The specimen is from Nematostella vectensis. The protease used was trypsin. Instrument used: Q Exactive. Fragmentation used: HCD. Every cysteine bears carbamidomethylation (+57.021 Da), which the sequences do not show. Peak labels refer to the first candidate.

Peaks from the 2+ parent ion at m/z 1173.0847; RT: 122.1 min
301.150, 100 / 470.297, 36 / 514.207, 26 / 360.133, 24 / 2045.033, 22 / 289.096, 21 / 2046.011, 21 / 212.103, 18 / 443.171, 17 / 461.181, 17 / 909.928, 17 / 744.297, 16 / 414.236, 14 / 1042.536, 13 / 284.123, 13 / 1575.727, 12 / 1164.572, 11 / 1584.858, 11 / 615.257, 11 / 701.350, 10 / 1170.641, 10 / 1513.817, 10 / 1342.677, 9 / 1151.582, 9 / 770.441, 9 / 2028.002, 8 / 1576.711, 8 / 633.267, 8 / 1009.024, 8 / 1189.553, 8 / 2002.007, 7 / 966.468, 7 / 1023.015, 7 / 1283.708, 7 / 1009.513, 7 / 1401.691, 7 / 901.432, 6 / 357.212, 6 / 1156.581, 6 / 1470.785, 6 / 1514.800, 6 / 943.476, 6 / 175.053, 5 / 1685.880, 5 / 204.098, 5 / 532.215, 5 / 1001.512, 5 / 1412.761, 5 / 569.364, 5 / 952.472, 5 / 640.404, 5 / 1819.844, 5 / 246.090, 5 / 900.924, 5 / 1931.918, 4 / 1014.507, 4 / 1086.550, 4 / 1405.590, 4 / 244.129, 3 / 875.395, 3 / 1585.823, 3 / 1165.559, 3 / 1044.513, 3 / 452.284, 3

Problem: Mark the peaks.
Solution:
204.10 → y2
301.15 → y3
414.24 → y4
770.44 → y7
1342.68 → y13
1470.79 → y14
175.05 → b1
289.10 → b2
360.13 → b3
461.18 → b4
532.22 → b5
633.27 → b6
875.40 → b8
1189.55 → b11
1575.73 → b15
909.93 → b17++
1931.92 → b18
966.47 → b18++
2045.03 → b19
1023.02 → b19++
284.12 → y3-NH3
443.17 → b4-H2O
514.21 → b5-H2O
615.26 → b6-H2O
744.30 → b7-H2O
900.92 → b17-H2O++
2028.00 → b19-NH3
1014.51 → b19-NH3++
1164.57 → prec-NH3++
212.10 → internal PN
244.13 → internal KD
357.21 → internal KDL
470.30 → internal KDLL
901.43 → b17-H2O++ iso1

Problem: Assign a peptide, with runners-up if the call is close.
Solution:
- [+43.0058]-MNATATELKGESEAVKDLLPNA (90%)

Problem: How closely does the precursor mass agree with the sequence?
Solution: Theory gives m/z 1173.0863; the error is then -1.4 ppm.

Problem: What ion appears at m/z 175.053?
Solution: For m/z 175.053, the assignment is b1: the first residue (M), charge 1+.

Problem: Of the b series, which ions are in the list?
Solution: b1, b2, b3, b4, b5, b6, b8, b11, b15, b17, b18 and b19.